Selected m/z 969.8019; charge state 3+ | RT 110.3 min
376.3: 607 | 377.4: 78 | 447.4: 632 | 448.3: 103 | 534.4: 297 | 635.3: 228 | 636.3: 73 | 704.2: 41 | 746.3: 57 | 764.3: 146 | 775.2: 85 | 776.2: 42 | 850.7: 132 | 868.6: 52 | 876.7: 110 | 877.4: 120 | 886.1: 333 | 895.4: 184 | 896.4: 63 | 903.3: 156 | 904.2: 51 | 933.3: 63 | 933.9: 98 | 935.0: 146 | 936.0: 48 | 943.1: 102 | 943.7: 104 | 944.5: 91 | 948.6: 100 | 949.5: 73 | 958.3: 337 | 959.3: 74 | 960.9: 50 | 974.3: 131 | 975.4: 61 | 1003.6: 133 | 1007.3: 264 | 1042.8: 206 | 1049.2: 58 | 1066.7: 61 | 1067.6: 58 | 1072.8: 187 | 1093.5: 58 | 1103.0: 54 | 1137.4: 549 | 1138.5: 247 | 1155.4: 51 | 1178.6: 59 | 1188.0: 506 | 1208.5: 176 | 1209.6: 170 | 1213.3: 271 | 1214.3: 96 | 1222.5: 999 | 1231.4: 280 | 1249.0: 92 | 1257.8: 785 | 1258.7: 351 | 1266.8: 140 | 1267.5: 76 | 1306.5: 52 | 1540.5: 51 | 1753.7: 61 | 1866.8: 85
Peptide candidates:
* AVEFQEAQAYADDNSLLFMETSAK[TMT6plex], 99%
Elemental formula: C125[13C]4H196N29[15N]O44S
Monoisotopic mass: 2906.3847 Da
Error: -0.3 ppm
Intensity explained: 62%
Residues the ladder does not order: A1-E6, D12-L16
Peaks accounted for: 376.3 y1; 377.4 y1 M+1; 447.4 y2; 448.3 y2 M+1; 534.4 y3; 635.3 y4; 636.3 y4 M+1; 704.2 b6; 746.3 y5-H2O; 764.3 y5; 775.2 b7; 776.2 b7 M+1; 850.7 y13^2; 886.1 y14^2; 895.4 y6; 896.4 y6 M+1; 903.3 b8; 904.2 b8 M+1; 933.3 b17^2; 974.3 b9; 975.4 b9 M+1; 1007.3 b18^2; 1042.8 y7; 1072.8 b19^2; 1093.5 y18-H2O^2; 1103.0 y18^2; 1137.4 b10 or b20^2; 1155.4 y8; 1178.6 b21-H2O^2; 1188.0 b21^2; 1208.5 b11; 1231.4 y20^2 or b22^2; 1257.8 b23-H2O^2; 1266.8 b23^2; 1306.5 b12-NH3; 1753.7 y14-NH3

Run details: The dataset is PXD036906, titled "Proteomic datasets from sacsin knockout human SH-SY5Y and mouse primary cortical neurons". The material is from Mus musculus. Digestion: trypsin. The peptide ions were fragmented by CID. Fragments were measured at unit resolution, so match them within 0.5 m/z.